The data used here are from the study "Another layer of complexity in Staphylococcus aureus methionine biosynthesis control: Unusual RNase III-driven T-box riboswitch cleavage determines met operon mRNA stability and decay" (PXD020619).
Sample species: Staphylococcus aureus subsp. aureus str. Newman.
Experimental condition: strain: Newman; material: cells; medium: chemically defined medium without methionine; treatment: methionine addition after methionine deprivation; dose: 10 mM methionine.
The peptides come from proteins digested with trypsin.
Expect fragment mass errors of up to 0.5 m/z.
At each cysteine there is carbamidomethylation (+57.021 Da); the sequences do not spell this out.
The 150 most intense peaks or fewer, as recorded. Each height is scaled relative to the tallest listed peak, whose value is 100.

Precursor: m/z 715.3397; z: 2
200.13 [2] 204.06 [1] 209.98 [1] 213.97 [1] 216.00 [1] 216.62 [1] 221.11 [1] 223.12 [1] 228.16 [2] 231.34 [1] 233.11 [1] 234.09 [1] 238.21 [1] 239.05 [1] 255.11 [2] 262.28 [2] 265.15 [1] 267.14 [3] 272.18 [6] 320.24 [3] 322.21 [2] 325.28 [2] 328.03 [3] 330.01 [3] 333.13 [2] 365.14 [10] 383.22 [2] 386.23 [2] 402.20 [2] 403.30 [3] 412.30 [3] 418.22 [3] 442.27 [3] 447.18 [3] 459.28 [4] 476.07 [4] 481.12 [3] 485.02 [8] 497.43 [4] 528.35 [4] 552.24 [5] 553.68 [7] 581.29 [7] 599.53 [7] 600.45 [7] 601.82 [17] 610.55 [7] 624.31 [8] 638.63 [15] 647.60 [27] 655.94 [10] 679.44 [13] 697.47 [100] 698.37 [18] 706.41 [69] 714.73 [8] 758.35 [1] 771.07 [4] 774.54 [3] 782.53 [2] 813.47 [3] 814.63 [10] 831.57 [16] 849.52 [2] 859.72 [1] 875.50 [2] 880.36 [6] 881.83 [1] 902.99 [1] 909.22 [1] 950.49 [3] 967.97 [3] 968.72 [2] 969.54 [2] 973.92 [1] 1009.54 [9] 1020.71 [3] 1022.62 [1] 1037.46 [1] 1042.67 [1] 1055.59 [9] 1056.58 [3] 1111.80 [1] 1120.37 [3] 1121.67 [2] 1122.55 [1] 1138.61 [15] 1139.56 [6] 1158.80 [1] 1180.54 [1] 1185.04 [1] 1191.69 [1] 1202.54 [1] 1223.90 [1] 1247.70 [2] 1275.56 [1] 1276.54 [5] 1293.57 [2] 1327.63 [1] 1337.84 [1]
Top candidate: LNFSHGSHEEHK[Label:13C(6)15N(2)]
Reliability: firm
Not ruled out: n/a
Modified residues: a heavy SILAC label on K12
Molecular formula: C55[13C]6H88N18[15N]2O20
Mass error: +1.6 ppm
Share of listed intensity explained: 38%
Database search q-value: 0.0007
Taxon: Staphylococcus aureus
Peak identities: y3-H2O = 403.30, y8^2 = 485.02, y9^2 = 528.35, b5-H2O = 581.29, b5 = 599.53, y10^2 = 601.82, b11^2 or b6-H2O = 638.63, precursor-H2O^2 = 706.41, y6 = 774.54, y7-H2O = 813.47, y7-NH3 = 814.63, y7 = 831.57, b8 = 880.36, y8-H2O = 950.49, b9 = 1009.54, y9 = 1055.59, y9+i = 1056.58, b10 = 1138.61, b10+i = 1139.56, a11 = 1247.70